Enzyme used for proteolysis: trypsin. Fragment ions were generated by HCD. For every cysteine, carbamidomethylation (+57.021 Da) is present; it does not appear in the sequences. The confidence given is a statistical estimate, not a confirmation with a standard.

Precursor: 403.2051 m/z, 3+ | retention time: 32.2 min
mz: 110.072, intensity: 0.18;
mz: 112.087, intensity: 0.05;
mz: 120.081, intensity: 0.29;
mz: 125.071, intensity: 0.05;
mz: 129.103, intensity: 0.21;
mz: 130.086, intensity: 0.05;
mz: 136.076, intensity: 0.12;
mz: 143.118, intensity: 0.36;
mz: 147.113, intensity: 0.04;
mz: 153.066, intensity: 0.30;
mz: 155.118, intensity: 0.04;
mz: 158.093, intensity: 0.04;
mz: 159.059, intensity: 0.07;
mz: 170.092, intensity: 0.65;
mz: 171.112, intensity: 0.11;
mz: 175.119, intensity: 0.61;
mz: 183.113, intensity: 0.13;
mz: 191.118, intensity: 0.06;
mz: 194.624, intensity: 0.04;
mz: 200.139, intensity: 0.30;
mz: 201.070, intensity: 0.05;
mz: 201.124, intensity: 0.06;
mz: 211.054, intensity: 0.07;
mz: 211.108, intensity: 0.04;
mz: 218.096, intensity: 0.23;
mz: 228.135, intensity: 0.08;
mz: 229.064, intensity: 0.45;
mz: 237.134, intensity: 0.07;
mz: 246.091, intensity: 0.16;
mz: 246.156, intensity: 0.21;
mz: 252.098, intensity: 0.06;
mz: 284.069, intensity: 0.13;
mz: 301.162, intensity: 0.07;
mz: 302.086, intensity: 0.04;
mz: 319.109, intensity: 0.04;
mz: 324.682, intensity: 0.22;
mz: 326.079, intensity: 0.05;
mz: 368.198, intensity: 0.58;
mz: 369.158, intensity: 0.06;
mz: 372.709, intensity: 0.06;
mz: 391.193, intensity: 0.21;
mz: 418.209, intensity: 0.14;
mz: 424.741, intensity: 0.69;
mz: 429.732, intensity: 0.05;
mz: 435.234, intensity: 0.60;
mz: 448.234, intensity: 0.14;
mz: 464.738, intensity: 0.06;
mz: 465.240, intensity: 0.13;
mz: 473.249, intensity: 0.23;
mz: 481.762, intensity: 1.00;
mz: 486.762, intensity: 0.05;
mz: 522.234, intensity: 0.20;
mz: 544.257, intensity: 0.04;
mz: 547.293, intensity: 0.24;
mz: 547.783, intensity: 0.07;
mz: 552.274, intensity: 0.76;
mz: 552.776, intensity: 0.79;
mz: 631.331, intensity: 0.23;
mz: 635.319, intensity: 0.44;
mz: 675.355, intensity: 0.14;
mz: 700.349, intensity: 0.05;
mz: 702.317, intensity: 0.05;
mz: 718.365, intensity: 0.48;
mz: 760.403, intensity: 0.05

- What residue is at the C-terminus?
  Arginine, i.e. R.

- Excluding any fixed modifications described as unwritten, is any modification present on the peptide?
  No modification to report.

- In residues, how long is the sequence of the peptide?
  A total of 10 residues.

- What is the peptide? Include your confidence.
  NMNLSGRPYR
Est. probability: 0.99

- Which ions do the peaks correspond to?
  175.12  y1+
435.23  y3+
324.68  y5++
368.20  y6++
424.74  y7++
481.76  y8++
246.09  b2+
158.09  y1-NH3+
418.21  y3-NH3+
631.33  y5-NH3+
718.37  y6-NH3+
473.25  y8-NH3++
229.06  b2-NH3+
218.10  a2+
183.11  int. LS-H2O
200.14  int. NL-CO
201.12  int. LS
228.14  int. NL
301.16  int. SGR
112.09  imm R-NH3
136.08  imm Y

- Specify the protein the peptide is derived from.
  Phosphorylase b kinase regulatory subunit alpha, liver isoform (PHKA2, P46019), residues 491 to 500.

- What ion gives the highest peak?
  What appears at m/z 481.762 is y8++, namely the last 8 residues (NLSGRPYR), charge 2+.